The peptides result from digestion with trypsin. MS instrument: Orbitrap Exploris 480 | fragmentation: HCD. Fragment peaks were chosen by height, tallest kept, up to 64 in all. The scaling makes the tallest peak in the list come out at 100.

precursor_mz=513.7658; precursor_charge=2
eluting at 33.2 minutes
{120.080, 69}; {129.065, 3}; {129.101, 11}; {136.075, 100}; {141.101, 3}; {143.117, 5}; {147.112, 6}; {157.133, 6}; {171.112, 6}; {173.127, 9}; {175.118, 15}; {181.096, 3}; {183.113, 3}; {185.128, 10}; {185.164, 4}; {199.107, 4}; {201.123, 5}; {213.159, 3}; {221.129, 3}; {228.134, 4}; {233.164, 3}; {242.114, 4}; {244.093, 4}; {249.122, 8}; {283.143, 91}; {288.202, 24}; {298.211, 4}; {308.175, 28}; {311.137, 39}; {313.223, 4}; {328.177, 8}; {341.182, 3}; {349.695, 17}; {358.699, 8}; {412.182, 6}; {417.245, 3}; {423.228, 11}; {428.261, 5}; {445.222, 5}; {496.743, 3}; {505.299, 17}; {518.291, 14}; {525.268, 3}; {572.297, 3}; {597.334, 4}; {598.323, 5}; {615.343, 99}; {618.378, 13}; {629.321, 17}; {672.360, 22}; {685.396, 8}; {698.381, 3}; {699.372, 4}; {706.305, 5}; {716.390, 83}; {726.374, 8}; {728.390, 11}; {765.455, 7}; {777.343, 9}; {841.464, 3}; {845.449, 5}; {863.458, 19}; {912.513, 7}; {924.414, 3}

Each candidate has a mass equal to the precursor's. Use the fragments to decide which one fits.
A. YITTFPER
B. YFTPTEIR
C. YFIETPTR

YFTPTEIR, choice B.

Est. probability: 0.99
Identified fragments:
175.118: y1+ +R
288.202: y2+ +I
417.245: y3+ +E
518.291: y4+ +T
615.343: y5+ +P
308.175: y5++
716.390: y6+ +T
358.699: y6++
863.458: y7+ +F
311.137: b2+ +YF
412.182: b3+ +T
597.334: y5-H2O+
698.381: y6-H2O+
349.695: y6-H2O++
845.449: y7-H2O+
423.228: y7-H2O++
283.143: a2+
171.112: TP-CO internal
181.096: TP-H2O internal
199.107: TP internal
221.129: FT-CO internal
249.122: FT internal
120.080: imm(F)
136.075: imm(Y)